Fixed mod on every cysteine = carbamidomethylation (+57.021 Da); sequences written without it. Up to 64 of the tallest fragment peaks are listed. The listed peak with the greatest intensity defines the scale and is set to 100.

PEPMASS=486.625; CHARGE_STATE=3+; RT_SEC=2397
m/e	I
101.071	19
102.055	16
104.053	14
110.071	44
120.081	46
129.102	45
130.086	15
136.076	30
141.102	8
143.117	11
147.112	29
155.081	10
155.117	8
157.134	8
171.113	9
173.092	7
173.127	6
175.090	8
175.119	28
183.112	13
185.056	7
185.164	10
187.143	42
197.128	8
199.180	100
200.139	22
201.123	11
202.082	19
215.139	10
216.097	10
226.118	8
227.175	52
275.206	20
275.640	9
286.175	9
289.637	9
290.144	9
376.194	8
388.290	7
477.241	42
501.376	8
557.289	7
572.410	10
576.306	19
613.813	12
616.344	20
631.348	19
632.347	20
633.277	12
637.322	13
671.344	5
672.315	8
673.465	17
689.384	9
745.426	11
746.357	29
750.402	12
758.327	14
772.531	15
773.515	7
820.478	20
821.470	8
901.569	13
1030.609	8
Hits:
1. LLSNEEVTALIKK: very high, 99%
Molecular formula: C65H116N16O21 | Calculated mass: 1456.8501 Da | Bonds covered: 10 of 12 | Taxon: Toxoplasma gondii | Measured neutral mass: 1456.853 Da | Order taken from the database: S3-N4
Fragment matches: 199.18 = a2; 227.18 = b2; 129.10 = y1-H2O; 147.11 = y1; 616.34 = y11++; 275.21 = y2; 673.47 = y6; 102.06 = imm. E; 130.09 = y1-NH3; 772.53 = y7; 901.57 = y8; 572.41 = y5; 286.18 = internal-TAL; 1030.61 = y9; 501.38 = y4; 557.29 = b5; 388.29 = y3

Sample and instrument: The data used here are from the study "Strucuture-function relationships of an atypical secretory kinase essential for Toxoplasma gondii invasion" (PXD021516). Species sampled: Toxoplasma gondii GT1. Proteolytic enzyme: trypsin. Spectrometer: Q Exactive Plus.